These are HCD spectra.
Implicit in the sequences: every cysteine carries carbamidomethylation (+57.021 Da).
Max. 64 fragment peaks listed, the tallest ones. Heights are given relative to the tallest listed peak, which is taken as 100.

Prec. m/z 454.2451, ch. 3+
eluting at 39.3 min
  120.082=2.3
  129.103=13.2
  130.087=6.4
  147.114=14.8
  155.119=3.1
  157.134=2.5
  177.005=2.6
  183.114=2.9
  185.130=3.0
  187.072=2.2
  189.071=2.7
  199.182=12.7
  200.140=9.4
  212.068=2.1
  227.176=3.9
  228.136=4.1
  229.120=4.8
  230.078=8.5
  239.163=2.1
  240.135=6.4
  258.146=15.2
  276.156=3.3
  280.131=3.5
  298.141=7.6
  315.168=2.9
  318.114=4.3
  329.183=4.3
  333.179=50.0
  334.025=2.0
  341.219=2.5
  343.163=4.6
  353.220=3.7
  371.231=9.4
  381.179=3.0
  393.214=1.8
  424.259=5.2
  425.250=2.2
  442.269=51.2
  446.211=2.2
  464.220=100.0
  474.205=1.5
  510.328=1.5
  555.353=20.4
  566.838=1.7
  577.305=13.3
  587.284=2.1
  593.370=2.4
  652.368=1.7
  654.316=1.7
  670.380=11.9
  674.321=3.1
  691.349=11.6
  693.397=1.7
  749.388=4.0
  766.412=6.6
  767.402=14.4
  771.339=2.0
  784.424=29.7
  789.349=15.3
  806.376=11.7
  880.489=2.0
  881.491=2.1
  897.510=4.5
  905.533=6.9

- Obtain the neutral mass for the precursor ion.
  Subtract 1.00728 from the m/z and multiply the result by 3: 1359.713 Da.

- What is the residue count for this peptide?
  12 residues long.

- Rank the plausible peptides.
  KELAIDNIMGEK
Match probability: 99%

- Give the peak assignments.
  y1-H2O+ (129.103); y1-NH3+ (130.087); y1+ (147.114); int LA-CO (157.134); int LA (185.130); int GE (187.072); int MG (189.071); int NI-CO (200.140); int NI (228.136); int ID (229.120); int DN (230.078); b2-H2O+ (240.135); b2+ (258.146); y2+ (276.156); y3-H2O+ (315.168); int MGE (318.114); y3+ (333.179); int IDN (343.163); b3-H2O+ (353.220); b3+ (371.231); b4-H2O+ (424.259); b4+ (442.269); y4-H2O+ (446.211); y4+ (464.220); int DNIM (474.205); b5+ (555.353); y5+ (577.305); b6-H2O+ (652.368); b6+ (670.380); y6-NH3+ (674.321); y6+ (691.349); b7-H2O+ (766.412); b7-NH3+ (767.402); b7+ (784.424); y7-NH3+ (789.349); y7+ (806.376); b8-NH3+ (880.489); b8-NH3+ isotope (881.491); b8+ (897.510)

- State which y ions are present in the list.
  y1, y2, y3, y4, y5, y6 and y7.

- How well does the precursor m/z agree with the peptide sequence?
  Theory gives m/z 454.2429; the error is then +4.9 ppm.

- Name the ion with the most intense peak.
  You are looking at y4+ at m/z 464.220, which corresponds to the last 4 residues (MGEK), charge 1+.